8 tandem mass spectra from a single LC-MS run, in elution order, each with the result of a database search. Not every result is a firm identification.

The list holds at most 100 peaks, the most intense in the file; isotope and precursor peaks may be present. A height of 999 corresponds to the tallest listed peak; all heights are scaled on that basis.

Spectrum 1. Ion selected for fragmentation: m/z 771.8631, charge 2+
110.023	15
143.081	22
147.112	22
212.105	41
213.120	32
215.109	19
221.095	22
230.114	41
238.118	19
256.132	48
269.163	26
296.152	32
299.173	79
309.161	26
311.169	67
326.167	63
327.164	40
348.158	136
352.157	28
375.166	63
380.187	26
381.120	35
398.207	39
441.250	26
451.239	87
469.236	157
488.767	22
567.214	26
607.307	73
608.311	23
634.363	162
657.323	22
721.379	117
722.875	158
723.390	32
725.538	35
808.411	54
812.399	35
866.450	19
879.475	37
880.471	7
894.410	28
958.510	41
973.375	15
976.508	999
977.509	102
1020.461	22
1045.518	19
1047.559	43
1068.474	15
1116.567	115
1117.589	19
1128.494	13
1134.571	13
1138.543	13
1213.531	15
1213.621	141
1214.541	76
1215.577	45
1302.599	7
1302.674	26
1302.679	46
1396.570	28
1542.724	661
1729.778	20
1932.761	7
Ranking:
#1 AASVS(+79.97)APASSPYNLK 95%
Formula: C64H104N17O25P
Fragment assignments: b2 = 143.081 | y1 = 147.112 | b3-18 = 212.105 | b3 = 230.114 | b4-18 = 311.169 | internal APAS = 327.164 | internal SPY = 348.158 | internal PYN = 375.166 | b5-98 = 398.207 | b6-98 = 469.236 | y9^2 = 488.767 | b6 = 567.214 | y5 = 634.363 | y12^2 = 657.323 | y6 = 721.379 | prec-98^2 = 722.875 | y7 = 808.411 | y9-18 = 958.510 | y9 = 976.508 | y9 13C = 977.509 | y10 = 1047.559 | y11-98 = 1116.567 | y11 = 1214.541 | y13-98 = 1302.674 | prec = 1542.724

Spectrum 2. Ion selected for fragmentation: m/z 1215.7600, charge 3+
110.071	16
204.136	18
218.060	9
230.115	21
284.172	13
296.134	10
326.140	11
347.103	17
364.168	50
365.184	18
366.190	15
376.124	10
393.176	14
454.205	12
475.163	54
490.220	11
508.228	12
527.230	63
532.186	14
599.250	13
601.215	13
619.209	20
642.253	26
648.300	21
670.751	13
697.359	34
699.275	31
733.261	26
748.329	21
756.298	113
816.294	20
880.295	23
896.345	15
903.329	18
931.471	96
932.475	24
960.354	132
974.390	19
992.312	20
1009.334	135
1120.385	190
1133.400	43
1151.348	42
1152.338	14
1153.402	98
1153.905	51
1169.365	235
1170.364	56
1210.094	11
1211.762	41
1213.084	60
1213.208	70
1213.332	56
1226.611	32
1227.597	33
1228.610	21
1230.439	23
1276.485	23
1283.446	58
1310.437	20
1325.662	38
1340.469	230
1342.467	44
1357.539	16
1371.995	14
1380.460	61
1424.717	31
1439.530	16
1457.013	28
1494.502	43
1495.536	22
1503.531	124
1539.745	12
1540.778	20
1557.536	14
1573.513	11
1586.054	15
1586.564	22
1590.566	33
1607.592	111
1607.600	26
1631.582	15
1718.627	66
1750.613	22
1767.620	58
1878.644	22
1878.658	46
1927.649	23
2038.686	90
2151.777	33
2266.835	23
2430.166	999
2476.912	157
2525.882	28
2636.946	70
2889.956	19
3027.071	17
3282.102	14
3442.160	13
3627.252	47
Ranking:
#1 C(+57.02)GEQGSNM(+15.99)EC(+57.02)PNNLC(+57.02)C(+57.02)SQYGYC(+57.02)GM(+15.99)GGDYC(+57.02)GK 99%
Formula: C140H209N43O56S8
Fragment assignments: y2 = 204.136 | b2 = 218.060 | b3 = 347.103 | y3 = 364.168 | b4 = 475.163 | y4 = 527.230 | b5 = 532.186 | b6-18 = 601.215 | b6 = 619.209 | y5 = 642.253 | y6 = 699.275 | b7 = 733.261 | y7 = 756.298 | y14^2 = 816.294 | b8 = 880.295 | y8 = 903.329 | y9 = 960.354 | b9-17 = 992.312 | b9 = 1009.334 | y10 = 1120.385 | y19^2 = 1133.400 | b10-18 = 1151.348 | b10 = 1169.365 | b10 13C = 1170.364 | prec-17^3 = 1210.094 | y21-17^2 = 1230.439 | y11 = 1283.446 | y22-17^2 = 1310.437 | y12 = 1340.469 | b12 = 1380.460 | y13-64 = 1439.530 | y24^2 = 1457.013 | b13 = 1494.502 | y13 = 1503.531 | y26^2 = 1557.536 | y27^2 = 1586.054 | y27^2 13C = 1586.564 | b14-17 = 1590.566 | b14 = 1607.592 | y14 = 1631.582 | y15 = 1718.627 | b15-17 = 1750.613 | b15 = 1767.620 | y16 = 1878.658 | b16 = 1927.649 | y17 = 2038.686 | y18 = 2151.777 | y21 = 2476.912 | b21 = 2525.882 | y22 = 2636.946 | b24 = 2889.956 | y25 = 3027.071 | b28 = 3282.102 | b29 = 3442.160

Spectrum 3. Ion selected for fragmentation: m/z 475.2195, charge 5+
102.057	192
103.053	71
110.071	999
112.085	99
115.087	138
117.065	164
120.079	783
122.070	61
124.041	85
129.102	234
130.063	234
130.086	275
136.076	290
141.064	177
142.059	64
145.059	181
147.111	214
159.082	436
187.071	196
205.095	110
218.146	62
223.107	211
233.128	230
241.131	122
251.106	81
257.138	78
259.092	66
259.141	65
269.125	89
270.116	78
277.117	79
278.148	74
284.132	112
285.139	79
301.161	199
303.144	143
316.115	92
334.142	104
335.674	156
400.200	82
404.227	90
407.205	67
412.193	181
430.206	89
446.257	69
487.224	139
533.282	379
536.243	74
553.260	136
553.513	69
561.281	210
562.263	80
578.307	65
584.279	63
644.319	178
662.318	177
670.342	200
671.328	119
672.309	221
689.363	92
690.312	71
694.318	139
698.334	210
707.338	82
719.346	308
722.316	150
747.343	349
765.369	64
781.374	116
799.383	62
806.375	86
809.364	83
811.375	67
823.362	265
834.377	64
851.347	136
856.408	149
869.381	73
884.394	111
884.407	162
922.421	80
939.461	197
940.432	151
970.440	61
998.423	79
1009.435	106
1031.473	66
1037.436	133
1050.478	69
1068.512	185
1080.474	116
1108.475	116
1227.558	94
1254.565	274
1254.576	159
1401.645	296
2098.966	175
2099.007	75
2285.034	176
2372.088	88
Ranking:
#1 SGESGRPYHFGEESYREWAK 99%
Formula: C105H146N30O34
Fragment assignments: imm H = 110.071 | imm R-17 = 112.085 | a2 = 117.065 | imm F = 120.079 | y1-18 = 129.102 | y1-17 = 130.086 | imm Y = 136.076 | b2 = 145.059 | y1 = 147.111 | y2 = 218.146 | internal SGR = 301.161 | internal GEE = 316.115 | internal FGE = 334.142 | y3 = 404.227 | internal SYR = 407.205 | internal ESGR = 430.206 | y4 = 533.282 | internal ESYR = 536.243 | y16^3 = 671.328 | y5 = 689.363 | a8 = 806.375 | b8 = 834.377 | y7 = 939.461 | y8-18 = 1050.478 | y8 = 1068.512 | y10 = 1254.576 | y11 = 1401.645 | y17 = 2098.966 | y19 = 2285.034

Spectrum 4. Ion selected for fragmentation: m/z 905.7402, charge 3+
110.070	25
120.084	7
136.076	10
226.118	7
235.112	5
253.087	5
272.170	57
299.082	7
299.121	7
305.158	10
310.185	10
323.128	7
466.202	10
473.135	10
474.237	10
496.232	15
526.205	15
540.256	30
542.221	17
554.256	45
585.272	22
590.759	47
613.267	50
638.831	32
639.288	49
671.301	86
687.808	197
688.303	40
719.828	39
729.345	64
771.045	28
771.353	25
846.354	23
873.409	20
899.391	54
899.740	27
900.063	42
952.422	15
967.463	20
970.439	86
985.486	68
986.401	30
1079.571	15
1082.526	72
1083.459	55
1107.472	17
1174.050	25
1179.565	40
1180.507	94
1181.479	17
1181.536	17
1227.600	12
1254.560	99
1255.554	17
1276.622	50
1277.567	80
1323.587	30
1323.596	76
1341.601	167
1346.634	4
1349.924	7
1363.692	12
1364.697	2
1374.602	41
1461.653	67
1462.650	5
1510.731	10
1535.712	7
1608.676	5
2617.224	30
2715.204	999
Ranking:
#1 FNDHVSAQAHFSPPPPPSEFSS(+79.97)PR 80%
#2 FNDHVSAQAHFSPPPPPSEFS(+79.97)SPR 15%
The doubt is over which residue is modified.
Fragment assignments under the best match: imm H = 110.070 | imm F = 120.084 | y2 = 272.170 | internal NDHV = 466.202 | y4 = 526.205 | y9^2 = 542.221 | b10^2 = 554.256 | y10^2 = 590.759 | b5 = 613.267 | y12-98^2 = 638.831 | y11^2 = 639.288 | b12^2 = 671.301 | y12^2 = 687.808 | b13^2 = 719.828 | b7 = 771.353 | b8 = 899.391 | prec-18^3 = 899.740 | prec-17^3 = 900.063 | b9-18 = 952.422 | b9 = 970.439 | y9-98 = 985.486 | y8 = 986.401 | y10-98 = 1082.526 | y9 = 1083.459 | y11-98 = 1179.565 | y10 = 1180.507 | b11 = 1254.560 | b11 13C = 1255.554 | y12-98 = 1276.622 | y11 = 1277.567 | b12-18 = 1323.587 | b12 = 1341.601 | y13-98 = 1363.692 | y13-98 13C = 1364.697 | y12 = 1374.602 | y13 = 1461.653 | y13 13C = 1462.650 | y14-98 = 1510.731 | b14 = 1535.712 | prec = 2715.204

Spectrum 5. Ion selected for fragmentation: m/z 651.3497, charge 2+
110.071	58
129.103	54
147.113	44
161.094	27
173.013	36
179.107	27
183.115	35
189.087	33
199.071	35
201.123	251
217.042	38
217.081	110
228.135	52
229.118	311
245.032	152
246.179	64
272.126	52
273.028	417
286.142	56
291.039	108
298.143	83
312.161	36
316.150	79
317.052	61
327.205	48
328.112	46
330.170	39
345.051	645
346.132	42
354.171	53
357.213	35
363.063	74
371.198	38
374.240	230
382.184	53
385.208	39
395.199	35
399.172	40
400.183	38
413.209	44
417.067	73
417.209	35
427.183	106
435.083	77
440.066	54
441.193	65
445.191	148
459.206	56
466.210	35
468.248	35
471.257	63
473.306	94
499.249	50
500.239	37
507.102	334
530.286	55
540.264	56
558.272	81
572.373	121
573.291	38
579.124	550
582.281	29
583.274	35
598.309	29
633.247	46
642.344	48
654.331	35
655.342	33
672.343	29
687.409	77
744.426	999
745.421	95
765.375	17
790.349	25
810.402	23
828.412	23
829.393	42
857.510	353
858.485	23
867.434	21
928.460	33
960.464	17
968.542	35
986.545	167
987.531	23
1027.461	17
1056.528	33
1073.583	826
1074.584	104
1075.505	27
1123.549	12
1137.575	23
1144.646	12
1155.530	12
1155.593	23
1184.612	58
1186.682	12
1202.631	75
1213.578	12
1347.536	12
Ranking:
#1 VESEIGDVVGAVK 99%
Formula: C56H96N14O21
Fragment assignments: y1-18 = 129.103 | y1 = 147.113 | internal ES-28 = 189.087 | internal ES-18 = 199.071 | a2 = 201.123 | internal ES = 217.081 | internal VGA = 228.135 | b2 = 229.118 | y2 = 246.179 | internal GDV = 272.126 | internal IGD = 286.142 | b3-18 = 298.143 | b3 = 316.150 | internal VVGA = 327.205 | y4-17 = 357.213 | y4 = 374.240 | internal IGDV = 385.208 | b4-18 = 427.183 | b4 = 445.191 | internal ESEI = 459.206 | y5 = 473.306 | a5 = 530.286 | b5-18 = 540.264 | b5 = 558.272 | y6 = 572.373 | prec-18^2 = 642.344 | y7 = 687.409 | y8 = 744.426 | b8 = 829.393 | y9 = 857.510 | b9 = 928.460 | y10-18 = 968.542 | y10 = 986.545 | b11 = 1056.528 | y11 = 1073.583 | y11 13C = 1074.584 | b12-18 = 1137.575 | b12 = 1155.593 | y12-18 = 1184.612 | y12 = 1202.631

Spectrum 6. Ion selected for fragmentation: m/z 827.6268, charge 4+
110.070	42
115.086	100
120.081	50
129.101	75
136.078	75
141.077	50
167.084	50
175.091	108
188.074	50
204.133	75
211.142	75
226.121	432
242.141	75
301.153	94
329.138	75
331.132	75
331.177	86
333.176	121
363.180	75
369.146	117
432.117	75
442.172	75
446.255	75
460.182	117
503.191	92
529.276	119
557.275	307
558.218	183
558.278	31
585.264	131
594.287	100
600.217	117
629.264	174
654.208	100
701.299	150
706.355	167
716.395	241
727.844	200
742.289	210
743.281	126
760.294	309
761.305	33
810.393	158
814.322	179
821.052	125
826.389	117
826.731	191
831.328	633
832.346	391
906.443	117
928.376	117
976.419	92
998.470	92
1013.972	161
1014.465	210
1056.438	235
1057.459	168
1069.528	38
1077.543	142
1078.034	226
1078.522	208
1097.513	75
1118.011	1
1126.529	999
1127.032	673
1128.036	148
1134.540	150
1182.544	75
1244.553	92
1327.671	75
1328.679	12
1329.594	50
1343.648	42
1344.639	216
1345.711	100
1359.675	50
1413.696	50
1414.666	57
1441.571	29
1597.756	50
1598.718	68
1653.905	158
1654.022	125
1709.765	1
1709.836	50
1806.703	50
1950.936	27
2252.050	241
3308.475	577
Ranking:
#1 AMDGQDAAAPQPGAPPHPSS(+79.97)PLTQQAMELEGK 80%
#2 AMDGQDAAAPQPGAPPHPS(+79.97)SPLTQQAMELEGK 10%
The doubt is over which residue is modified.
Fragment assignments under the best match: imm H = 110.070 | y1-18 = 129.101 | a2 = 175.091 | y2 = 204.133 | y3 = 333.176 | y4 = 446.255 | internal QAME = 460.182 | b5 = 503.191 | b6-18 = 600.217 | y6 = 706.355 | b8-18 = 742.289 | b8-17 = 743.281 | b8 = 760.294 | b8 13C = 761.305 | b9 = 831.328 | b10 = 928.376 | y18^2 = 1013.972 | b11 = 1056.438 | y21-98^2 = 1077.543 | y21-17^2 = 1118.011 | y21^2 = 1126.529 | y21^2 13C = 1127.032 | y10 = 1134.540 | y12-17 = 1327.671 | y12-17 13C = 1328.679 | y13-98 = 1413.696 | y15-98 = 1597.756 | y14 = 1598.718 | b18 = 1709.765 | y21 = 2252.050

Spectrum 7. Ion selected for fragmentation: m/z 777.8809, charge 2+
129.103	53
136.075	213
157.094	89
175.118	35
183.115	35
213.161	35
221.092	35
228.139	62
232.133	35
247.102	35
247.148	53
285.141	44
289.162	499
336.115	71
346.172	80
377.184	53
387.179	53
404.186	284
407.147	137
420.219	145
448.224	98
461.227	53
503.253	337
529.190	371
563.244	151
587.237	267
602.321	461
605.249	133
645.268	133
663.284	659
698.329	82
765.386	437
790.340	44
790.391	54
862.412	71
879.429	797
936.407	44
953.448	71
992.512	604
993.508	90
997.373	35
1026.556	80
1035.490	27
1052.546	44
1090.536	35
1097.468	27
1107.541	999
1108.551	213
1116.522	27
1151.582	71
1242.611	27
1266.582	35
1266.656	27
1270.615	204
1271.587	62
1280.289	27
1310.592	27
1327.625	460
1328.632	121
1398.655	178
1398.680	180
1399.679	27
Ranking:
#1 GVAGYDINYVVDGGR 99%
Formula: C68H103N19O23
Fragment assignments: a2 = 129.103 | imm Y = 136.075 | b2 = 157.094 | y1 = 175.118 | internal GY = 221.092 | b3 = 228.139 | y3 = 289.162 | internal NYV = 377.184 | y4 = 404.186 | b5 = 448.224 | y5 = 503.253 | b6 = 563.244 | y6 = 602.321 | y7 = 765.386 | y8-17 = 862.412 | y8 = 879.429 | b9-17 = 936.407 | b9 = 953.448 | y9 = 992.512 | y9 13C = 993.508 | b10-17 = 1035.490 | y10-17 = 1090.536 | y10 = 1107.541 | y10 13C = 1108.551 | b11 = 1151.582 | b12 = 1266.582 | y11 = 1270.615 | y12-17 = 1310.592 | y12 = 1327.625 | y12 13C = 1328.632 | y13 = 1398.655

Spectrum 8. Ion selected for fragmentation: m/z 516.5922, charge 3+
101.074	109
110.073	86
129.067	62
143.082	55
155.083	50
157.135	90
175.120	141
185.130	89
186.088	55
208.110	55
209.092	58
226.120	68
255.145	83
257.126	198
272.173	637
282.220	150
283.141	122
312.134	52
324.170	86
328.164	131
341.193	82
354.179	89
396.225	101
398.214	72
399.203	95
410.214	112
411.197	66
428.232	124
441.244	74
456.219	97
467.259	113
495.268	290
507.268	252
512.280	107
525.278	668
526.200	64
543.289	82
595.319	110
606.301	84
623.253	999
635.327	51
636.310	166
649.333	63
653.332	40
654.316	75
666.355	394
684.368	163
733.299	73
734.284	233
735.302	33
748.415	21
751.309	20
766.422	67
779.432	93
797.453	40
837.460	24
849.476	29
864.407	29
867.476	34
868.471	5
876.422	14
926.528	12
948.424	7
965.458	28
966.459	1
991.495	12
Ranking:
#1 LAAGQAATIQPSS(+79.97)PR 98%
Formula: C62H107N20O24P
Fragment assignments: internal AG = 129.067 | internal AA = 143.082 | a2 = 157.135 | y1 = 175.120 | b2 = 185.130 | internal GQ = 186.088 | internal QP = 226.120 | y2-17 = 255.145 | internal AGQ = 257.126 | y2 = 272.173 | y5^2 = 312.134 | internal AAGQ = 328.164 | y3-98 = 341.193 | y4-98 = 428.232 | b5 = 441.244 | b6 = 512.280 | y5-98 = 525.278 | y4 = 526.200 | y5 = 623.253 | y6-98 = 653.332 | b8-18 = 666.355 | b8 = 684.368 | y6-18 = 733.299 | y6-17 = 734.284 | y6 = 751.309 | y7-98 = 766.422 | b9-18 = 779.432 | b9 = 797.453 | y7 = 864.407 | y8-98 = 867.476 | y8-17 = 948.424 | y8 = 965.458 | y8 13C = 966.459

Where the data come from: Cleavage enzyme: trypsin. Mass spectrometer: TripleTOF 5600.